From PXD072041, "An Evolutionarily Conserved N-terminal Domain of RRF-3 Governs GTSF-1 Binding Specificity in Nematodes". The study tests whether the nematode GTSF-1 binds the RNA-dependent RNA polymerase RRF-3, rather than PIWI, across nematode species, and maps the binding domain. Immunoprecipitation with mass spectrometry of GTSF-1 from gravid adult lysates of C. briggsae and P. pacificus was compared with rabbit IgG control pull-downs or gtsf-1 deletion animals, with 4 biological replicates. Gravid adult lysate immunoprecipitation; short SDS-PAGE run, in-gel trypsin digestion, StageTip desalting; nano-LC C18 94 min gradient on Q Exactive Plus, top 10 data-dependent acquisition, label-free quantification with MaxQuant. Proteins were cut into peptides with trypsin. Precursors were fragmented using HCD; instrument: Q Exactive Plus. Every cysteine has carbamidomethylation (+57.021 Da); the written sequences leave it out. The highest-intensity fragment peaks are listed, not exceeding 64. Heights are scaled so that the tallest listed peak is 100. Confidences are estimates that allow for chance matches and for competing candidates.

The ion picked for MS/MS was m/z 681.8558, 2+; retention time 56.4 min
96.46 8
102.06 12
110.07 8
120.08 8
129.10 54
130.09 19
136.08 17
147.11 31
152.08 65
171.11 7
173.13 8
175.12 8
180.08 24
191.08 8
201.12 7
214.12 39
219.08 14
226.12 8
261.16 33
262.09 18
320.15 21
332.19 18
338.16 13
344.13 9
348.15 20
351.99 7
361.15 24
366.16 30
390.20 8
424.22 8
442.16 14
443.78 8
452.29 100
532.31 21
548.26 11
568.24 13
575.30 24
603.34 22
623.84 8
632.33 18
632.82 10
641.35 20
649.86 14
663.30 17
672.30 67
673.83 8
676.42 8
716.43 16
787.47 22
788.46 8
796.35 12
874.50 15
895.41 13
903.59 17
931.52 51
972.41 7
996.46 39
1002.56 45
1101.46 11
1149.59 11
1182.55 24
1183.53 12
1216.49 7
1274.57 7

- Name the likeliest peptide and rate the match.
  VNM[+15.9949]AGSALASLGQK
Chance of being right: 99%

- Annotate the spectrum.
  y1	147.11
y3	332.19
y5	532.31
y6	603.34
y7	716.43
y8	787.47
y9	874.50
y10	931.52
y11	1002.56
y12	1149.59
y12 2+	575.30
y13 2+	632.33
b2	214.12
b3	361.15
y1-H2O	129.10
y1-NH3	130.09
b3-NH3	344.13
precursor-CH4SO 2+	649.86

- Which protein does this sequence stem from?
  long-chain-fatty-acid--CoA ligase (WBGene00110235, A0A2A6D3E8, Pristionchus pacificus), residues 151 to 164.

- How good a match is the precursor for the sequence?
  -0.2 ppm, based on a calculated m/z of 681.8559.

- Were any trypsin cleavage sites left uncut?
  The peptide contains none.